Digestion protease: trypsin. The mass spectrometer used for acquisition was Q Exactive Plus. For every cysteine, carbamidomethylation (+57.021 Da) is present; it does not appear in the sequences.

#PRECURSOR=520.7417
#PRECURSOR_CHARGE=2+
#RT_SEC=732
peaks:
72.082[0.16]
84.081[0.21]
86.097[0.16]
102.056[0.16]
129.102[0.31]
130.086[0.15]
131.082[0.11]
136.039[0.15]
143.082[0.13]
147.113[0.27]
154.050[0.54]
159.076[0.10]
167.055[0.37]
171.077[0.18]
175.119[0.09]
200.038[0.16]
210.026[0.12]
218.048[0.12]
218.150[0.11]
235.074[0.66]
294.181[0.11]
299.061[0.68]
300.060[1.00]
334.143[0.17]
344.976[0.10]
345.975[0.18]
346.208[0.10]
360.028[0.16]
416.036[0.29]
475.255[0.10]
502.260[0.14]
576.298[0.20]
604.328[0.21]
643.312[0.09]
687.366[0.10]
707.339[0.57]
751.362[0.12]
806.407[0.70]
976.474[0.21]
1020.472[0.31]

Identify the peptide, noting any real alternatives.
SM(ox)VMTEAQK (0.98)

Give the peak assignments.
806.407 → y7
235.074 → b2
707.339 → y6
129.102 → y1-18
147.113 → y1
84.081 → Imm-K-17
576.298 → y5
171.077 → b2-64
334.143 → b3
102.056 → Imm-E
72.082 → Imm-V
130.086 → y1-17
346.208 → y3
475.255 → y4

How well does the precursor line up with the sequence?
Calc. m/z 520.7412, error +1.0 ppm.

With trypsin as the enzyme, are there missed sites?
None were missed.

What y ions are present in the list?
y1, y3, y4, y5, y6 and y7.